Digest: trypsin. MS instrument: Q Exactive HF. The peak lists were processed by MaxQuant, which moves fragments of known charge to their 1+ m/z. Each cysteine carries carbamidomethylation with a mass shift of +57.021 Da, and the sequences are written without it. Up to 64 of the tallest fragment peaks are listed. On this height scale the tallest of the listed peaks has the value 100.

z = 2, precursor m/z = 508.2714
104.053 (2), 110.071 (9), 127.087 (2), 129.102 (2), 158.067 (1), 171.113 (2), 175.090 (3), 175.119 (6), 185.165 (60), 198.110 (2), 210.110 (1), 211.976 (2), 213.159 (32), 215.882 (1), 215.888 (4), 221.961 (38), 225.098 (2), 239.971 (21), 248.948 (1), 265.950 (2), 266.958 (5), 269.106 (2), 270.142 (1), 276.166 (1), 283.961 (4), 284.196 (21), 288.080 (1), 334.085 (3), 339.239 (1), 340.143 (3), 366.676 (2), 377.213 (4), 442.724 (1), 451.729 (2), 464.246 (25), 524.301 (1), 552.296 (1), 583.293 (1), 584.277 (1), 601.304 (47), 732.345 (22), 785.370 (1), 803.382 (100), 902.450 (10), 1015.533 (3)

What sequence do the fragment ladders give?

With a charge of 2+, the precursor at m/z 508.2714 amounts to 1014.528 Da as a neutral molecule.

y series from the C-terminal end, starting value H2O + H+ (19.018):
y1 175.119: +156.101 = R
y2 276.166: +101.047 = T
y3 377.213: +101.047 = T
y4 464.246: +87.033 = S
y5 601.304: +137.058 = H
y6 732.345: +131.041 = M
y7 803.382: +71.037 = A
y8 902.450: +99.068 = V
Going from the last y ion to the whole peptide (MH+): 113.09 = L/I

b ions in order from the N-terminus, measured from a proton (1.007):
b2 213.159: +212.152 = a gap consistent with L/I + V
b3 284.196: +71.037 = A
b5 552.296: +268.100 = a gap consistent with H + M

Answer: the peptide is IVAMHSTTR, with calculated mass 1014.528 Da. The ladders do not distinguish L from I.

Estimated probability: 99%
Peak labels:
175.119 y1
276.166 y2
377.213 y3
464.246 y4
601.304 y5
732.345 y6
366.676 y6 2+
803.382 y7
902.450 y8
451.729 y8 2+
213.159 b2
284.196 b3
552.296 b5
583.293 y5-H2O
584.277 y5-NH3
785.370 y7-H2O
442.724 y8-H2O 2+
185.165 a2
524.301 a5
1015.533 p
171.113 int. VA
225.098 int. HS
269.106 int. MH
340.143 int. AMH
104.053 immonium M
110.071 immonium H